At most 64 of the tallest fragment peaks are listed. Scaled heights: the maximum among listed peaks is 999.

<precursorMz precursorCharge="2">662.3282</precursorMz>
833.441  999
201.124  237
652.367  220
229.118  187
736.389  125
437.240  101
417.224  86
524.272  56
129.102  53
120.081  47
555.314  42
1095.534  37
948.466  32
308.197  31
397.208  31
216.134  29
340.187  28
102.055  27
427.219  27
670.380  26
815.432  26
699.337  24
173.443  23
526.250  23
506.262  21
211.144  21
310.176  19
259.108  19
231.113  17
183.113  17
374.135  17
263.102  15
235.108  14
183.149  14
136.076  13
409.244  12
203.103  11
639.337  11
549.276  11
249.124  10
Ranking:
  VEFDPPLESKY, probability 99%
Mods: none; Chemical formula: C62H90N12O20; Monoisotopic mass: 1322.6394 Da; Precursor mass error: +1.8 ppm; Explained intensity: 90%; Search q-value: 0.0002; Source protein: TNF receptor-associated factor 6 (TRAF6, Q9Y4K3); Species: Homo sapiens; Observed mass: 1322.642 Da
Annotated peaks:
833.441 → y(7)
201.124 → a(2)
652.367 → int. PPLESK
229.118 → b(2)
736.389 → y(6)
437.240 → int. PPLE
417.224 → y(7)^2
524.272 → int. PPLES
120.081 → immonium F
555.314 → int. PLESK
1095.534 → y(9)
948.466 → y(8)
308.197 → int. PPL
397.208 → y(3)
216.134 → int. SK
340.187 → int. PLE
102.055 → immonium E
427.219 → int. PLES
815.432 → y(7)-H2O
526.250 → y(4)
211.144 → int. PL
310.176 → y(2)
263.102 → int. FD
235.108 → int. FD-CO
183.149 → int. PL-CO
136.076 → immonium Y
639.337 → y(5)

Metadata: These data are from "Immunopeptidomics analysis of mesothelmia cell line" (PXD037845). Source species: Homo sapiens. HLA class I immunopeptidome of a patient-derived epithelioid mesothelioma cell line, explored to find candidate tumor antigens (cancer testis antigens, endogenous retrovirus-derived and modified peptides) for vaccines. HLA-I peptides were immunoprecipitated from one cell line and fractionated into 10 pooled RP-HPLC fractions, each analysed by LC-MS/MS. These peptides were analyzed without prior protease digestion. The instrument was Orbitrap Fusion.